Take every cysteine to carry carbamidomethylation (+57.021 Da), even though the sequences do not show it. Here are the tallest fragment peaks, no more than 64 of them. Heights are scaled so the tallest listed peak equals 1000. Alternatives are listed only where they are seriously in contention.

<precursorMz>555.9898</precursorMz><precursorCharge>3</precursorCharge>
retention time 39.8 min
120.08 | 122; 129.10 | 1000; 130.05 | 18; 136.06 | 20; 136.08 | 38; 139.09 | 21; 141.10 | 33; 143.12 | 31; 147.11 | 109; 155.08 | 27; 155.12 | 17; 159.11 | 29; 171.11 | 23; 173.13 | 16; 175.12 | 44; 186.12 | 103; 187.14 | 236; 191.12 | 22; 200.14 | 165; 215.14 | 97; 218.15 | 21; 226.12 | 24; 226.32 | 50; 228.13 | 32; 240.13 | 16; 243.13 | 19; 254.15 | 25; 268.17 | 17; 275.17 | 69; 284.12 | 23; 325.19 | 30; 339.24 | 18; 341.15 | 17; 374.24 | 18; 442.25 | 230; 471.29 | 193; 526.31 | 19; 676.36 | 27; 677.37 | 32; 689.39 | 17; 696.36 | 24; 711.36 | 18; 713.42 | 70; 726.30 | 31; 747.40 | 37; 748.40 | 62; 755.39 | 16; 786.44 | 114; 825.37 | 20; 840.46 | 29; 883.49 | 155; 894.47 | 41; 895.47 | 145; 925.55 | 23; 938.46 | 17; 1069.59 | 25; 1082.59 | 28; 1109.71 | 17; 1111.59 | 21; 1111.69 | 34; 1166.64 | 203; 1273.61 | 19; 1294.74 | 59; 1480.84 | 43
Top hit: GKSVKPGEGLELPVGAK
Assignment confidence: 99%
Mods: none
Chemical formula: C74H128N20O23
Calculated mass: 1664.9461 Da
Precursor mass error: +0.9 ppm
Share of listed intensity explained: 52%
Cleavages seen: 12 of 16
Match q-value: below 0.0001
Measured neutral mass: 1664.948 Da
Order not fixed by the main ion series: G1-K2, S3-V4, G7-G9
Annotation: 129.10 is y1-H2O+ | 1166.64 is y12+ | 471.29 is y5+ | 200.14 is y2-H2O+ | 147.11 is y1+ | 186.12 is b2+ | 713.42 is y7+ | 275.17 is y3+ | 1294.74 is y13+ | 1480.84 is y15+ | 228.13 is VGA internal | 325.19 is PVGA internal | 840.46 is b9+ | 1082.59 is b11+ | 1069.59 is y11+ | 254.15 is PVG internal | 284.12 is PGE internal | 218.15 is y2+ | 374.24 is y4+ | 341.15 is PGEG internal

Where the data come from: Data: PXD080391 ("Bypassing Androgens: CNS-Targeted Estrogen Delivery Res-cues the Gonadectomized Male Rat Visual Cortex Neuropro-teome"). Organism(s): Rattus norvegicus. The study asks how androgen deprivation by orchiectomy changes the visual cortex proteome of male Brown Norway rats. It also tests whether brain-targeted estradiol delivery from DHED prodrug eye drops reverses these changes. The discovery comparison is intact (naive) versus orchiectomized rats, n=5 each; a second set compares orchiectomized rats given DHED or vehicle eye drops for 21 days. Conditions of this sample: strain: Brown Norway; material: visual cortex. Enzyme used for proteolysis: trypsin. Mass spectrometer used: Orbitrap Exploris 480.